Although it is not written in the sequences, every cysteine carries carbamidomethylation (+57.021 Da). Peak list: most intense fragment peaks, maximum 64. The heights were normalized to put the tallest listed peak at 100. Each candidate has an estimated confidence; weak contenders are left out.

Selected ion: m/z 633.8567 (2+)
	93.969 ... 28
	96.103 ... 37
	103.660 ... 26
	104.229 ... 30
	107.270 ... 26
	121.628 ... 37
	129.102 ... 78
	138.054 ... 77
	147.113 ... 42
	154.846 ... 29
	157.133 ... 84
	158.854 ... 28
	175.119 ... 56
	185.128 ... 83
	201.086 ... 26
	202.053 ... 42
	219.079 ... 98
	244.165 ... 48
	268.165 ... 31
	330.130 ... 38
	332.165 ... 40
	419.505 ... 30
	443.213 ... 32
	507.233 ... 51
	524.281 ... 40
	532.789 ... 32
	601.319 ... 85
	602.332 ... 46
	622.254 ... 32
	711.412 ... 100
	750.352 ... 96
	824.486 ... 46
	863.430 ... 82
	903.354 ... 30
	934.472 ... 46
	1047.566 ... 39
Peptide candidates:
#1 IAEELGPNAKPK (90%)
PTMs: none; Molecular formula: C56H95N15O18; Calculated mass: 1265.6980 Da; Matched intensity: 32%; Backbone bonds with an ion: 5 of 11; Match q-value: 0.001; Protein's organism: Aspergillus brasiliensis; Measured neutral mass: 1265.699 Da; Order taken from the database: I1-A2, G6-K10
Matched peaks:
	93.969 ... 28 [none]
	96.103 ... 37 [none]
	103.660 ... 26 [none]
	104.229 ... 30 [none]
	107.270 ... 26 [none]
	121.628 ... 37 [none]
	129.102 ... 78 [y1-H2O]
	138.054 ... 77 [none]
	147.113 ... 42 [y1]
	154.846 ... 29 [none]
	157.133 ... 84 [a2]
	158.854 ... 28 [none]
	175.119 ... 56 [none]
	185.128 ... 83 [b2]
	201.086 ... 26 [none]
	202.053 ... 42 [none]
	219.079 ... 98 [none]
	244.165 ... 48 [y2]
	268.165 ... 31 [int. LGP]
	330.130 ... 38 [int. AEE]
	332.165 ... 40 [none]
	419.505 ... 30 [none]
	443.213 ... 32 [b4]
	507.233 ... 51 [none]
	524.281 ... 40 [none]
	532.789 ... 32 [y10-H2O++]
	601.319 ... 85 [none]
	602.332 ... 46 [none]
	622.254 ... 32 [none]
	711.412 ... 100 [y7]
	750.352 ... 96 [none]
	824.486 ... 46 [none]
	863.430 ... 82 [none]
	903.354 ... 30 [none]
	934.472 ... 46 [none]
	1047.566 ... 39 [none]

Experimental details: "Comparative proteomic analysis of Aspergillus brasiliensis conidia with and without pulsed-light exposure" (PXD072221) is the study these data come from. The analysed material came from Aspergillus brasiliensis CBS 101740. The sample: strain: CBS 101740; material: conidia; treatment: untreated control; dose: 0 J/cm2. The peptides come from proteins digested with trypsin. These spectra were measured on Q Exactive HF.